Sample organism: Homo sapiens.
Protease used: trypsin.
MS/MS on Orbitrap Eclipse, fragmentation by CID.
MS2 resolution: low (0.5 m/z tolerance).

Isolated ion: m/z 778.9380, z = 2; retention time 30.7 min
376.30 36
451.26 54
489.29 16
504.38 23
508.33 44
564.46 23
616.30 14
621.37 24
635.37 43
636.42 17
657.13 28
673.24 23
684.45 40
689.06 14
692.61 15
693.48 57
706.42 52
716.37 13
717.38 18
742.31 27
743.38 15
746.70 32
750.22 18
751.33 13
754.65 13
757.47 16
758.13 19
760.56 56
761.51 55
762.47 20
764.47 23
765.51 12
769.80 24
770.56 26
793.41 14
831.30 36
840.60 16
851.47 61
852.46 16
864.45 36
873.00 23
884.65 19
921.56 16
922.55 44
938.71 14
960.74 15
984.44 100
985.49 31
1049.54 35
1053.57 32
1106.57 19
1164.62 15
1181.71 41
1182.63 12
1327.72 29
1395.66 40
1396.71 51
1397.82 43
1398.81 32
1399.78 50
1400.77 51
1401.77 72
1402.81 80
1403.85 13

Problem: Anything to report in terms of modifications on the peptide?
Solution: Yes, specifically a TMTpro tag on the N-terminus and a TMTpro tag on K10.

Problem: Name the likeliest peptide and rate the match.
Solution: [TMTpro]-AQMASAGQGK[TMTpro] 99%

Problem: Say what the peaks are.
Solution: 851.47 is y(6); 693.48 is y(4); 451.26 is y(1); 706.42 is b(4); 508.33 is y(2); 922.55 is y(7); 635.37 is b(3); 1181.71 is y(9); 376.30 is b(1); 864.45 is b(6); 1049.54 is b(8); 1053.57 is y(8); 769.80 is precursor-H2O²⁺; 764.47 is y(5); 504.38 is b(2); 1106.57 is b(9); 636.42 is y(3); 852.46 is y(6) iso1; 921.56 is b(7); 1164.62 is y(9)-NH3; 793.41 is b(5); 765.51 is y(5) iso1; 1182.63 is y(9) iso1